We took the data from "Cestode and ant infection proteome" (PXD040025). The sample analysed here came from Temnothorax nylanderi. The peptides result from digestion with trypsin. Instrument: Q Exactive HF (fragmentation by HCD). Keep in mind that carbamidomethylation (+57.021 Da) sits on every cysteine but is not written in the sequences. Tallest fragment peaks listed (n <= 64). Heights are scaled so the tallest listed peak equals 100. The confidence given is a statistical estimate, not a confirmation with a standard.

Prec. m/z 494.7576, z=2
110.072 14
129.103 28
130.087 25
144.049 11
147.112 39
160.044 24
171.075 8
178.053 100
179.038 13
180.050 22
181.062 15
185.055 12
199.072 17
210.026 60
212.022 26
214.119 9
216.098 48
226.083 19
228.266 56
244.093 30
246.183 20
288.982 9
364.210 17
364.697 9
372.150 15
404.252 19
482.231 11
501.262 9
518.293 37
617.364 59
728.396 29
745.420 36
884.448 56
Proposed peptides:
- NEQVNSAVK [confident]
Modified residues: none
Formula: C40H69N13O16
Mass error: +2.1 ppm
Share of listed intensity explained: 50%
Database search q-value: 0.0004
Neutral mass: 987.501 Da
Annotation:
- 147.112: y1 +K
- 246.183: y2 +V
- 404.252: y4 +SA
- 518.293: y5 +N
- 617.364: y6 +V
- 745.420: y7 +Q
- 244.093: b2 +NE
- 372.150: b3 +Q
- 129.103: y1-H2O
- 130.087: y1-NH3
- 501.262: y5-NH3
- 728.396: y7-NH3
- 364.210: y7-H2O^2
- 364.697: y7-NH3^2
- 226.083: b2-H2O
- 216.098: a2
- 214.119: internal VN